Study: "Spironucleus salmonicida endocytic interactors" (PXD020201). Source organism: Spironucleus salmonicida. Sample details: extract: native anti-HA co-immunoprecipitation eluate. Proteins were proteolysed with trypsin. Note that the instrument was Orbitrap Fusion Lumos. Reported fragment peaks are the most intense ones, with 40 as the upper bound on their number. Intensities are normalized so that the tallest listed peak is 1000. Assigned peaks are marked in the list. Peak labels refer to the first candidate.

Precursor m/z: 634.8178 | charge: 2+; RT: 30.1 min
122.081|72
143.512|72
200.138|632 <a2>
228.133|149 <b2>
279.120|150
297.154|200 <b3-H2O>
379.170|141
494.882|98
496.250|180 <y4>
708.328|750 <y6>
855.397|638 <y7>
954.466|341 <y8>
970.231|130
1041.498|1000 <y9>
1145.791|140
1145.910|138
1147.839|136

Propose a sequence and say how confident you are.
NISVFPDFSSR, probability 99%

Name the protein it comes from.
Uncharacterized protein (SS50377_28049, A0A9P8LKM3), residues 396 to 406 (shared; other genes: 1).

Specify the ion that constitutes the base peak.
m/z 1041.498 is y9: the last 9 residues (SVFPDFSSR), charge 1+.

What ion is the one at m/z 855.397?
The m/z 855.397 peak is y7, meaning the last 7 residues (FPDFSSR), charge 1+.